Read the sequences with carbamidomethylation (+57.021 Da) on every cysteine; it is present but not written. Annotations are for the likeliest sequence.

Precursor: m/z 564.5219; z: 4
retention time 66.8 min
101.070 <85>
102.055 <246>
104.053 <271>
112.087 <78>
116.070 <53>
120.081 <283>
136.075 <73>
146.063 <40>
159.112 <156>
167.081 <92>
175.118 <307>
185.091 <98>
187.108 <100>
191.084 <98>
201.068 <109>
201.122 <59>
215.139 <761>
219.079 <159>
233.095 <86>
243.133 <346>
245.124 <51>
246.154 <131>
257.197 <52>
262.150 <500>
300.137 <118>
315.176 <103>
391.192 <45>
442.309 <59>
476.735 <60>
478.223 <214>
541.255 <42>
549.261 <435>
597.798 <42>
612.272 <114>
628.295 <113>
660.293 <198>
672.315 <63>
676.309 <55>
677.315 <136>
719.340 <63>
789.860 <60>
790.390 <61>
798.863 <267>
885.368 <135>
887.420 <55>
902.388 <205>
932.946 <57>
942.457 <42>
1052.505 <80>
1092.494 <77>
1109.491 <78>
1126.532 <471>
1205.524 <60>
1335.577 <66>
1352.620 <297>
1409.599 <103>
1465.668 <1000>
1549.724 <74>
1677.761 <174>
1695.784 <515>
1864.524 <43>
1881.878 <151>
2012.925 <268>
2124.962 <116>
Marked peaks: 101.070 -> imm Q | 102.055 -> imm E | 104.053 -> imm M | 112.087 -> imm R-NH3 | 159.112 -> int(SV-CO) | 175.118 -> y1+ | 187.108 -> int(SV) | 191.084 -> int(MS-CO) | 201.068 -> int(MS-H2O) | 215.139 -> a2+ | 219.079 -> int(MS) | 243.133 -> b2+ | 245.124 -> y2-NH3+ | 262.150 -> y2+ | 391.192 -> y3+ | 478.223 -> y4+ | 549.261 -> y5+ | 660.293 -> y6-NH3+ | 677.315 -> y6+ | 789.860 -> y15-H2O++ | 790.390 -> y7+ | 798.863 -> y15++ | 887.420 -> y8-NH3+ | 932.946 -> y18-NH3++ | 1409.599 -> y13-NH3+ | 1465.668 -> b14+ | 1677.761 -> y16-H2O+ | 1695.784 -> y16+ | 1881.878 -> y18+ | 2012.925 -> y19+ | 2124.962 -> y20-NH3+
Ranking:
1. LEMSVVGINVAAENLQASESR + a calcium ion in place of two protons (+37.947 Da) (site open) (0.90)
Neutral mass: 2254.058 Da

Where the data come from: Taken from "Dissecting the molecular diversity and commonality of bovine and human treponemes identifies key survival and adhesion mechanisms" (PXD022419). Conditions of this sample: material: cell pellet. Peptides were generated by digestion with trypsin. Instrument used: Q Exactive.